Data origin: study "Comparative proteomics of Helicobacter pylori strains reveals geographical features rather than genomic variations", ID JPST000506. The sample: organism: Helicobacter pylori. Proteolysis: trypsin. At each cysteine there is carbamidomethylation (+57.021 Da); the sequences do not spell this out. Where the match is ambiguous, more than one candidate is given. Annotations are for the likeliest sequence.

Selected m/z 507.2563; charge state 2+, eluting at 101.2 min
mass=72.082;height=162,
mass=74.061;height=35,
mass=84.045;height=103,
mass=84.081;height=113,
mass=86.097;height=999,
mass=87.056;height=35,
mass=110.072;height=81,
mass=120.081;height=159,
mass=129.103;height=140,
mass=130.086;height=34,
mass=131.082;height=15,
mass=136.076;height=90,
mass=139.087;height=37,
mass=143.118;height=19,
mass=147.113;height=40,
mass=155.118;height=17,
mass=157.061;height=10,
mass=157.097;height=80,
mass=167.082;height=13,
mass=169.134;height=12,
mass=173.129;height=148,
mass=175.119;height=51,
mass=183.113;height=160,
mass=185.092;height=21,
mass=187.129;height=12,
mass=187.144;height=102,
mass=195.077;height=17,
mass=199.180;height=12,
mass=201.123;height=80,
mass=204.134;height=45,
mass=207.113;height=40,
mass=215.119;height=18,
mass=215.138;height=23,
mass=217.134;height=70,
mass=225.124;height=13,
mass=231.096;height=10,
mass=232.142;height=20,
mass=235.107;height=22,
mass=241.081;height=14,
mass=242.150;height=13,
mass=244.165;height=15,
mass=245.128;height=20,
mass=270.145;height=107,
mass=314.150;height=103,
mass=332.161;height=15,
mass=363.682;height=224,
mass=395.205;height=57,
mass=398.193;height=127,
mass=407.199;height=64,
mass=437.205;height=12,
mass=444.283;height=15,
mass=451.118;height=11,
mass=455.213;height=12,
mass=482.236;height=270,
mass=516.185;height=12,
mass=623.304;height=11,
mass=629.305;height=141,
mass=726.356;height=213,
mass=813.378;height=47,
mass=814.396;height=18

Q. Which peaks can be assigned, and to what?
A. 175.119 y1 | 232.142 y2 | 395.205 y3 | 482.236 y4 | 629.305 y5 | 726.356 y6 | 363.682 y6^2 | 407.199 y7^2 | 201.123 b2 | 398.193 y7-18^2 | 183.113 b2-18 | 270.145 b3-18 | 173.129 a2 | 157.097 internal SP-28 | 167.082 internal SP-18 | 185.092 internal SP | 207.113 internal FS-28 | 217.134 internal PF-28 | 235.107 internal FS | 245.128 internal PF | 314.150 internal SPF-18 | 332.161 internal SPF | 86.097 Imm-L/I | 120.081 Imm-F | 136.076 Imm-Y

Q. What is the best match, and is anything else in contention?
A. ISSPFSYGR
Confidence in the match: high

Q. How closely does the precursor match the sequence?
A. The m/z calculates to 507.2562, so the error is +0.2 ppm.